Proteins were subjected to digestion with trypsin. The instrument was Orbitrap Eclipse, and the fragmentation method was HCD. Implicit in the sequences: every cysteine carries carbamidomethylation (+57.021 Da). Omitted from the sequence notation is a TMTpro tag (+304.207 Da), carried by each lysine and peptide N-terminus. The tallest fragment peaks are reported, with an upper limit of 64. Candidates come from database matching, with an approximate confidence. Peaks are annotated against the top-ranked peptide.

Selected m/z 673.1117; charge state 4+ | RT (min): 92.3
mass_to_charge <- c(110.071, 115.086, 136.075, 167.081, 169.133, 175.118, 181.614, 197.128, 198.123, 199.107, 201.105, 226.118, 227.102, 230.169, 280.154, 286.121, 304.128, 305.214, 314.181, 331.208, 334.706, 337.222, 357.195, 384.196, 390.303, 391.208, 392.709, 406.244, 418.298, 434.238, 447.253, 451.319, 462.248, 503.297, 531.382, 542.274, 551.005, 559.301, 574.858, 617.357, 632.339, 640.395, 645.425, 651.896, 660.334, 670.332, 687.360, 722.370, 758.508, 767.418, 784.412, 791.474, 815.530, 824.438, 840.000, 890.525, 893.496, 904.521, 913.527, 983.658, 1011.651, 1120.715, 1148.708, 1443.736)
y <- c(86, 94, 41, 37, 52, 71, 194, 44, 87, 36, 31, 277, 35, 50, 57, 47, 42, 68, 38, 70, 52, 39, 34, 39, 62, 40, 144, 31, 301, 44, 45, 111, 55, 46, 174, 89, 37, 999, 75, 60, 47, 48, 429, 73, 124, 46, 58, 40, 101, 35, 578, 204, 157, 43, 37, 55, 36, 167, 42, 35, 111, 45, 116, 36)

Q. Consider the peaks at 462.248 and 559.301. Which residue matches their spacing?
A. Difference 97.053, in line with proline (P) (residue mass 97.053).

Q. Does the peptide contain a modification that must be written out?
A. Yes, this peptide carries phosphorylation on S13.

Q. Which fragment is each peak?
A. {"175.12": "y1 +R", "331.21": "y3 +GV", "462.25": "y4 +M", "559.30": "y5 +P", "280.15": "y5++", "687.36": "y6 +Q", "784.41": "y7 +P", "392.71": "y7++", "418.30": "b1 +I", "531.38": "b2 +I", "645.43": "b3 +N", "758.51": "b4 +L", "815.53": "b5 +G", "1011.65": "b7 +PV", "1148.71": "b8 +H", "574.86": "b8++", "651.90": "b10++ +PG", "314.18": "y3-NH3", "542.27": "y5-NH3", "670.33": "y6-NH3", "384.20": "y7-NH3++", "1443.74": "y14-H3PO4", "722.37": "y14-H3PO4++", "791.47": "b13-H3PO4++", "840.00": "b14-H3PO4++", "904.52": "b15-H3PO4++", "390.30": "a1", "983.66": "a7", "1120.72": "a8", "169.13": "internal PV-CO", "197.13": "internal PV", "198.12": "internal PQ-CO", "199.11": "internal PE-CO", "226.12": "internal PQ", "227.10": "internal PE", "286.12": "internal PMG", "391.21": "internal GPVH", "110.07": "Imm-H", "305.21": "intact tag"}

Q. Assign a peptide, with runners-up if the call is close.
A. {"IINLGPVHPGPLS[Phospho]PEPQPMGVR": "99%"}

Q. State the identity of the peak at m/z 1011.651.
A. The ion at m/z 1011.651 is b7, corresponding to the first 7 residues (IINLGPV), charge 1+.

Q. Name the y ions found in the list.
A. y1, y3, y4, y5, y6 and y7.

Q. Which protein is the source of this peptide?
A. Type 1 phosphatidylinositol 4,5-bisphosphate 4-phosphatase (PIP4P1, Q86T03), residues 150 to 171.

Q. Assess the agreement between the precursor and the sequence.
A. That is an error of +1.1 ppm, since the calculated m/z is 673.1110.